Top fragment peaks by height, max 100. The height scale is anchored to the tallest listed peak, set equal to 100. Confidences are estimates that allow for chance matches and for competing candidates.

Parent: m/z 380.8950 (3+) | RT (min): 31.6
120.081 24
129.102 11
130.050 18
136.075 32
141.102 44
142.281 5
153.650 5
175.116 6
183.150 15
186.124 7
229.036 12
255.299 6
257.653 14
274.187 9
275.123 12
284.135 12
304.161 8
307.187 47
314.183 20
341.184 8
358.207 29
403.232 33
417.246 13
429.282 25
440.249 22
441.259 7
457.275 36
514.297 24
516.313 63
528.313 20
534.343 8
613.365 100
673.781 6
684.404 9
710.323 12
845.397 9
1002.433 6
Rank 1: [Carbamidomethyl]-KTAVAPIERV
Confidence: 70%
Alternative assignments: K[Carbamidomethyl]TAVAPIERV (confidence 15%)
Precursor neutral mass: 1139.663 Da
Peak identities (first sequence): b1+ (186.124), y2+ (274.187), y5++ (307.187), b3-NH3+ (341.184), b3+ (358.207), y3+ (403.232), a4+ (429.282), b4-NH3+ (440.249), b4+ (457.275), y4+ (516.313), b5+ (528.313), y5+ (613.365), y6+ (684.404)

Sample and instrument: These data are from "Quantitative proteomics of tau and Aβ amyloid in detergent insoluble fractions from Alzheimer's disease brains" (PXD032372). Organism: Homo sapiens. The sample: material: frontal cortex; clinical group: Alzheimer's disease. The enzyme used for digestion was Lys-N. Recorded with HCD fragmentation (instrument: Orbitrap Eclipse).